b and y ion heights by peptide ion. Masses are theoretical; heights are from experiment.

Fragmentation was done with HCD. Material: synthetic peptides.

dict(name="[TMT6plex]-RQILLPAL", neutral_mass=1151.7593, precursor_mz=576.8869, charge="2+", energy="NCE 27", ms2=[(1021.672, 0.02, "b7"), (853.582, 0.70, "b5"), (740.498, 0.15, "b4"), (627.414, 0.03, "b3"), (511.340, 0.68, "b7^2"), (475.821, 0.41, "b6^2"), (427.295, 0.70, "b5^2"), (413.276, 0.15, "y4"), (386.271, 0.03, "b1"), (370.753, 0.14, "b4^2"), (300.192, 1.00, "y3"), (203.139, 0.03, "y2"), (132.102, 0.03, "y1")])

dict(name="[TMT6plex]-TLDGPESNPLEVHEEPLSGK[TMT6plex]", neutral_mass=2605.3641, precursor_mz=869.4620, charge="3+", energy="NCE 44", ms2=[(1382.700, 0.06, "b11"), (1253.657, 0.05, "b10"), (1140.573, 0.04, "b9"), (1125.610, 0.05, "y8"), (1043.521, 0.64, "b8"), (988.551, 0.06, "y7"), (929.478, 0.20, "b7"), (859.509, 0.10, "y6"), (842.446, 0.34, "b6"), (730.466, 0.51, "y5"), (713.403, 0.03, "b5"), (633.413, 0.11, "y4"), (616.350, 0.78, "b4"), (559.329, 1.00, "b3"), (520.329, 0.40, "y3"), (444.302, 0.19, "b2"), (433.297, 0.27, "y2"), (376.276, 0.19, "y1"), (331.218, 0.33, "b1")])

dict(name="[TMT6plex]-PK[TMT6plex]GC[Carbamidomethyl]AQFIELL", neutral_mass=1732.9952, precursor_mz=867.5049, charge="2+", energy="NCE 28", ms2=[(1489.824, 0.01, "b9"), (1360.781, 0.02, "b8"), (1247.697, 0.02, "b7"), (1100.629, 0.02, "b6"), (801.958, 0.64, "b10^2"), (745.416, 1.00, "b9^2"), (680.894, 0.41, "b8^2"), (624.352, 0.28, "b7^2"), (550.818, 0.08, "b6^2"), (245.186, 0.02, "y2")])

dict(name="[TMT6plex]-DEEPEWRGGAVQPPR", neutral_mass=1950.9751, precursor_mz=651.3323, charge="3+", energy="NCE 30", ms2=[(1015.457, 0.01, "b6"), (889.439, 0.03, "b14^2"), (840.913, 0.02, "b13^2"), (829.378, 0.33, "b5"), (804.400, 0.08, "y14^2"), (792.386, 0.23, "b12^2"), (781.432, 0.16, "y8"), (739.879, 0.05, "y13^2"), (728.357, 0.09, "b11^2"), (724.410, 0.02, "y7"), (700.335, 0.02, "b4"), (678.823, 0.07, "b10^2"), (675.357, 0.53, "y12^2"), (603.282, 0.32, "b3"), (596.352, 0.02, "y5"), (586.283, 0.08, "b7^2"), (562.310, 1.00, "y10^2"), (497.283, 0.03, "y4"), (474.240, 0.08, "b2"), (469.270, 0.01, "y9^2"), (369.224, 0.10, "y3"), (345.197, 0.12, "b1"), (272.172, 0.01, "y2"), (175.119, 0.10, "y1")])

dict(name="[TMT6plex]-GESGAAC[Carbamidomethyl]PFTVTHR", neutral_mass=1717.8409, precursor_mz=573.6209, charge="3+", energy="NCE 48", ms2=[(862.393, 0.03, "b7"), (857.463, 0.17, "y7"), (760.410, 0.12, "y6"), (702.362, 0.26, "b6"), (631.325, 1.00, "b5"), (613.342, 0.23, "y5"), (560.288, 0.92, "b4"), (512.294, 0.10, "y4"), (503.266, 0.21, "b3"), (416.234, 0.20, "b2"), (413.226, 0.12, "y3"), (312.178, 0.09, "y2"), (287.192, 0.07, "b1"), (175.119, 0.44, "y1")])

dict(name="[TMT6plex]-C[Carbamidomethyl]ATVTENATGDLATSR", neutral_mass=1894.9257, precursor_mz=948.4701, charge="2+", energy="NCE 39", ms2=[(1506.740, 0.07, "y15"), (1462.704, 0.02, "b12"), (1435.702, 0.07, "y14"), (1349.620, 0.10, "b11"), (1334.655, 0.06, "y13"), (1235.586, 0.16, "y12"), (1177.572, 0.03, "b9"), (1134.539, 0.06, "y11"), (1076.524, 0.06, "b8"), (1005.487, 0.23, "b7"), (891.444, 0.27, "b6"), (820.416, 0.08, "y8"), (762.402, 0.15, "b5"), (719.368, 0.07, "y7"), (662.347, 0.11, "y6"), (661.354, 0.31, "b4"), (562.286, 0.49, "b3"), (547.320, 1.00, "y5"), (461.238, 0.26, "b2"), (434.236, 0.08, "y4"), (390.201, 0.48, "b1"), (363.199, 0.08, "y3"), (262.151, 0.09, "y2"), (175.119, 0.22, "y1")])

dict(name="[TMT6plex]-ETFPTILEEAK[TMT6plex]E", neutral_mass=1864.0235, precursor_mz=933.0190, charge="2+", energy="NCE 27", ms2=[(1506.825, 0.23, "y11"), (1405.778, 0.19, "y10"), (1360.720, 0.08, "b10"), (1289.683, 0.17, "b9"), (1258.709, 1.00, "y9"), (1161.656, 0.11, "y8"), (1160.640, 0.14, "b8"), (1060.609, 0.09, "y7"), (1031.597, 0.13, "b7"), (947.525, 0.34, "y6"), (918.513, 0.26, "b6"), (859.492, 0.68, "b11^2"), (834.441, 0.15, "y5"), (805.429, 0.11, "b5"), (705.398, 0.16, "y4"), (704.382, 0.05, "b4"), (629.858, 0.07, "y9^2"), (607.329, 0.79, "b3"), (576.355, 0.20, "y3"), (505.318, 0.12, "y2"), (460.260, 0.25, "b2"), (359.213, 0.21, "b1")])

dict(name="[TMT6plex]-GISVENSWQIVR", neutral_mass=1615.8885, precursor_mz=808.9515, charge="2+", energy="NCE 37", ms2=[(1442.784, 0.27, "b11"), (1343.716, 0.15, "b10"), (1330.711, 0.21, "y11"), (1230.632, 0.47, "b9"), (1217.627, 0.77, "y10"), (1130.595, 0.26, "y9"), (1102.573, 0.34, "b8"), (1031.527, 0.38, "y8"), (916.494, 0.96, "b7"), (902.484, 0.53, "y7"), (829.462, 0.47, "b6"), (788.441, 0.21, "y6"), (715.419, 0.61, "b5"), (701.409, 0.15, "y5"), (586.376, 0.43, "b4"), (515.330, 0.11, "y4"), (487.308, 0.47, "b3"), (400.276, 0.51, "b2"), (387.271, 0.13, "y3"), (287.192, 0.80, "b1"), (274.187, 0.13, "y2"), (175.119, 1.00, "y1")])

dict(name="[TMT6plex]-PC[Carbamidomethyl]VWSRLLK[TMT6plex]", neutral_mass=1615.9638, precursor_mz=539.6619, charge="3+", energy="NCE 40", ms2=[(1290.755, 0.07, "y8"), (1031.656, 0.07, "y6"), (859.433, 0.12, "b5"), (845.577, 0.04, "y5"), (772.401, 0.24, "b4"), (645.881, 0.10, "y8^2"), (621.355, 0.07, "b8^2"), (602.444, 0.43, "y3"), (586.322, 0.52, "b3"), (565.866, 0.09, "y7^2"), (564.813, 0.06, "b7^2"), (516.332, 0.05, "y6^2"), (508.271, 0.25, "b6^2"), (489.360, 0.63, "y2"), (487.254, 0.40, "b2"), (423.292, 0.03, "y5^2"), (379.776, 0.06, "y4^2"), (376.276, 1.00, "y1"), (245.184, 0.02, "y2^2")])

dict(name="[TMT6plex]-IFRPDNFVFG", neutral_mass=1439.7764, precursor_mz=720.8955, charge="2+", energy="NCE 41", ms2=[(1218.683, 0.02, "b8"), (1119.615, 0.11, "b7"), (1098.537, 0.09, "y9"), (972.546, 0.19, "b6"), (951.468, 0.02, "y8"), (858.503, 0.21, "b5"), (795.367, 0.02, "y7"), (743.477, 0.02, "b4"), (683.379, 0.02, "b9^2"), (646.424, 0.06, "b3"), (609.845, 0.09, "b8^2"), (560.311, 0.25, "b7^2"), (490.323, 0.17, "b2"), (486.777, 0.38, "b6^2"), (429.755, 1.00, "b5^2"), (343.254, 0.22, "b1"), (223.108, 0.19, "y2")])

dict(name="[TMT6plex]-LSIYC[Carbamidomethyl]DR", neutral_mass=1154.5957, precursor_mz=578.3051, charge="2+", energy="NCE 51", ms2=[(813.356, 0.02, "y6"), (726.324, 0.01, "y5"), (706.434, 0.01, "b4"), (613.240, 0.04, "y4"), (543.370, 0.16, "b3"), (450.177, 0.04, "y3"), (430.286, 0.84, "b2"), (343.254, 0.43, "b1"), (290.146, 0.10, "y2"), (175.119, 1.00, "y1")])

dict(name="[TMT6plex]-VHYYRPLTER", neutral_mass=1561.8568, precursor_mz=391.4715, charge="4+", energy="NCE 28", ms2=[(630.359, 0.02, "b8^2"), (629.361, 0.02, "b3"), (617.820, 0.02, "y9^2"), (615.346, 0.22, "y5"), (579.835, 0.01, "b7^2"), (549.291, 0.73, "y8^2"), (518.293, 0.04, "y4"), (474.766, 0.01, "b5^2"), (467.759, 0.75, "y7^2"), (466.298, 0.55, "b2"), (463.589, 0.02, "b9^3"), (412.216, 0.04, "y9^3"), (405.209, 0.23, "y3"), (396.716, 0.01, "b4^2"), (386.227, 0.11, "y6^2"), (366.529, 0.03, "y8^3"), (349.198, 0.01, "b6^3"), (329.239, 1.00, "b1"), (316.847, 0.02, "b5^3"), (315.184, 0.03, "b3^2"), (308.177, 0.04, "y5^2"), (304.162, 0.07, "y2"), (233.652, 0.45, "b2^2"), (203.108, 0.01, "y3^2"), (175.119, 0.26, "y1")])

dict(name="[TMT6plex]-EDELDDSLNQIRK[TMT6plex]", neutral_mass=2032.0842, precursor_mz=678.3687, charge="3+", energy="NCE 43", ms2=[(1501.722, 0.02, "b11"), (1430.816, 0.02, "y10"), (1317.732, 0.06, "y9"), (1260.579, 0.04, "b9"), (1202.705, 0.06, "y8"), (1146.536, 0.05, "b8"), (1087.678, 0.08, "y7"), (1033.452, 0.24, "b7"), (1000.646, 0.04, "y6"), (946.420, 0.57, "b6"), (887.562, 0.08, "y5"), (837.947, 0.05, "y12^2"), (831.393, 0.44, "b5"), (829.415, 0.05, "b12^2"), (780.433, 0.06, "y11^2"), (773.519, 0.02, "y4"), (716.366, 0.27, "b4"), (715.912, 0.06, "y10^2"), (659.370, 0.03, "y9^2"), (645.461, 0.04, "y3"), (603.282, 0.84, "b3"), (601.856, 0.28, "y8^2"), (544.343, 0.71, "y7^2"), (532.377, 0.07, "y2"), (500.827, 0.06, "y6^2"), (474.240, 0.98, "b2"), (444.285, 0.06, "y5^2"), (387.263, 0.08, "y4^2"), (376.276, 1.00, "y1"), (359.213, 0.48, "b1"), (323.234, 0.06, "y3^2"), (266.692, 0.02, "y2^2")])

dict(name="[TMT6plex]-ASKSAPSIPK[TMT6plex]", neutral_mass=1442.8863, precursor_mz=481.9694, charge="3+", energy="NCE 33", ms2=[(971.572, 0.02, "b8"), (858.488, 0.03, "b7"), (770.497, 0.19, "y5"), (674.403, 0.20, "b5"), (673.445, 0.05, "y4"), (603.366, 0.10, "b4"), (586.413, 0.03, "y3"), (516.334, 0.07, "b3"), (486.290, 0.01, "b8^2"), (473.328, 1.00, "y2"), (429.748, 0.01, "b7^2"), (385.752, 0.04, "y5^2"), (376.276, 0.13, "y1"), (337.705, 0.02, "b5^2"), (237.168, 0.13, "y2^2")])